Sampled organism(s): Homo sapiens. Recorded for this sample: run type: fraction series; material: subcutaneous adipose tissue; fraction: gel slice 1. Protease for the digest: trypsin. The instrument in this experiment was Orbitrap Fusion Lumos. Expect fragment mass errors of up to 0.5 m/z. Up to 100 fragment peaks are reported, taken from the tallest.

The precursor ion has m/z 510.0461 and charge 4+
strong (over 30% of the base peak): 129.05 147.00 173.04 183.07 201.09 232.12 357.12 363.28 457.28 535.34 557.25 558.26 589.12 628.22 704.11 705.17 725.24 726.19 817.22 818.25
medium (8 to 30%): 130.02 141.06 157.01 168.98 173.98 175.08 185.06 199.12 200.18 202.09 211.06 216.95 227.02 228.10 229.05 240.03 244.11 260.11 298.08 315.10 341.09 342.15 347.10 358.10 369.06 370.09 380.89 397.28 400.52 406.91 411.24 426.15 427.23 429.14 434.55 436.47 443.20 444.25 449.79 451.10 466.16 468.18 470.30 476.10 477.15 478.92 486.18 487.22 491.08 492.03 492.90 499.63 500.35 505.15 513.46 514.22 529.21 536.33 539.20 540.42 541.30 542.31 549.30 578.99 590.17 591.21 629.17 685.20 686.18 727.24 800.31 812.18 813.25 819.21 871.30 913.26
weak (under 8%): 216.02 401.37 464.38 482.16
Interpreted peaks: 129.05 y(1)-H2O; 147.00 y(1); 211.06 b(2)-NH3; 228.10 b(2); 260.11 y(2); 298.08 b(3)-NH3; 315.10 b(3); 357.12 y(3); 358.10 y(3)+i; 363.28 y(7)²⁺; 426.15 b(4)-H2O; 457.28 b(8)²⁺; 468.18 y(4)-H2O; 486.18 y(4); 539.20 b(5)-H2O or y(5)-H2O; 549.30 b(10)²⁺; 557.25 y(5) or b(5); 628.22 y(6); 629.17 y(6)+i; 725.24 y(7); 726.19 y(7)+i; 800.31 b(7)
Leading candidate: KVSEIKDILAQSPAAEPLK (0.99)
PTMs: none | Molecular formula: C91H157N23O29 | Precursor error: +1.7 ppm | Protein's organism: Homo sapiens | Residues the ladder does not order: K1-V2, E4-D7, L9-A10, Q11-S12